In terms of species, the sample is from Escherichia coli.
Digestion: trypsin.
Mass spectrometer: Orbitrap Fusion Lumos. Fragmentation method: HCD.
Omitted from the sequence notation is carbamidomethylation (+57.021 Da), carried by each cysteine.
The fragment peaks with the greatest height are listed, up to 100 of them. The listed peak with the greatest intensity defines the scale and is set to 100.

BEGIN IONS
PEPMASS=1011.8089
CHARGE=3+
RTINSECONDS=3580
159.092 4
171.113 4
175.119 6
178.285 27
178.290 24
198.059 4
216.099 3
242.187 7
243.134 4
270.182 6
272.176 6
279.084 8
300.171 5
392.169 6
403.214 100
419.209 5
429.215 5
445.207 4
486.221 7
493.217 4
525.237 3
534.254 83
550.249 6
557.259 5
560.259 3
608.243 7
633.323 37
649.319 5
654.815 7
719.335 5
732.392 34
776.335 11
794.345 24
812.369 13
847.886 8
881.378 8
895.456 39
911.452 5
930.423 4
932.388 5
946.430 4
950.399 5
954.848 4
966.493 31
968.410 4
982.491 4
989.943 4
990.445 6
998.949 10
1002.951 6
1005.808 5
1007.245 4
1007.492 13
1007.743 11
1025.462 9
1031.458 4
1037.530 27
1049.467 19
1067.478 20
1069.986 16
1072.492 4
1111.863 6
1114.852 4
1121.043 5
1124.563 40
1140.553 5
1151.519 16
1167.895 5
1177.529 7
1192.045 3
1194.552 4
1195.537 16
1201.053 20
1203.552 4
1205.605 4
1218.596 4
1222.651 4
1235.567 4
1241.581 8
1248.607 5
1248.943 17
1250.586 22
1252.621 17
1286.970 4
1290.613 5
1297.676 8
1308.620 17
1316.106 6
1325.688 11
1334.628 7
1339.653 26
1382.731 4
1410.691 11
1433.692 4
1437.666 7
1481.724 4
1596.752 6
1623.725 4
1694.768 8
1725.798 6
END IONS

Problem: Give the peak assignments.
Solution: {"y3": 403.214, "y4": 534.254, "y10": 1124.563, "y7": 895.456, "y5": 633.323, "y6": 732.392, "y8": 966.493, "y9": 1037.530, "y12": 1339.653, "b7": 794.345, "b10": 1067.478, "b10-H2O": 1049.467, "b12": 1308.620, "y11": 1252.621, "b11": 1195.537, "y13": 1410.691, "b7-H2O": 776.335, "b16": 1694.768, "b2": 279.084, "b8": 881.378, "b5": 608.243, "b11-H2O": 1177.529, "int. QIED": 486.221, "b13": 1437.666, "y16": 1725.798, "b3": 392.169, "y15": 1596.752, "y1": 175.119, "precursor-H2O^3": 1005.808, "b9-H2O": 950.399, "b12-H2O": 1290.613, "b4-CH4SO": 429.215, "b4": 493.217, "b15": 1623.725, "int. IE": 243.134, "y14": 1481.724, "b9": 968.410, "int. SQ": 216.099}

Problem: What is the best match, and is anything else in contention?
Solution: M[+15.9949]MLTDSVSSVQIEDAASQSAAYVVMPMR, probability 95%

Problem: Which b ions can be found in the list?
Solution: b2, b3, b4, b5, b7, b8, b9, b10, b11, b12, b13, b15 and b16.

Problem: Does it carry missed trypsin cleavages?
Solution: None present.

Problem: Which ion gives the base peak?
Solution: Peak at m/z 403.214, assigned y3: the last 3 residues (PMR), charge 1+.

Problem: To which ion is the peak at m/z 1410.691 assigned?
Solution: The peak at m/z 1410.691 is y13: the last 13 residues (ASQSAAYVVMPMR), charge 1+.